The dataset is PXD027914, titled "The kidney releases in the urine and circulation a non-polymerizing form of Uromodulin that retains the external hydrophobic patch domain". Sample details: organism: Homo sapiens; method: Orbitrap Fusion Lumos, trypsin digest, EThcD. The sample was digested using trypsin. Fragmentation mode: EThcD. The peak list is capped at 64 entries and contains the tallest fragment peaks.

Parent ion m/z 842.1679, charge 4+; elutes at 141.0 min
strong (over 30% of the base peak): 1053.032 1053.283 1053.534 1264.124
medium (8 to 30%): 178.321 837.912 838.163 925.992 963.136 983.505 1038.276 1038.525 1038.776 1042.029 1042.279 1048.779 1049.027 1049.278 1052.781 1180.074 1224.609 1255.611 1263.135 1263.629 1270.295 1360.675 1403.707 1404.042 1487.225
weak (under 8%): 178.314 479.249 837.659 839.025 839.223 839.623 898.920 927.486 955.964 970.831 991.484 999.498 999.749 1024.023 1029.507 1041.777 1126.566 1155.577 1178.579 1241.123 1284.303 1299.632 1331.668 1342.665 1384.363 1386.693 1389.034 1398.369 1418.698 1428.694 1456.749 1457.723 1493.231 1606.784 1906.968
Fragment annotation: {"y25^3": 963.136, "z15^2": 898.920, "b4": 479.249, "c12": 1386.693, "c13 +A": 1457.723, "c18^2": 1024.023, "c26^3": 991.484, "parent-18^4": 837.659, "parent-17^4": 837.912, "parent-17^4 isotope": 838.163}
Proposed sequence: TYTLPALPYAYDALEPHIDAQTMEIHYTK
Certainty: about even
Measured neutral mass: 3364.642 Da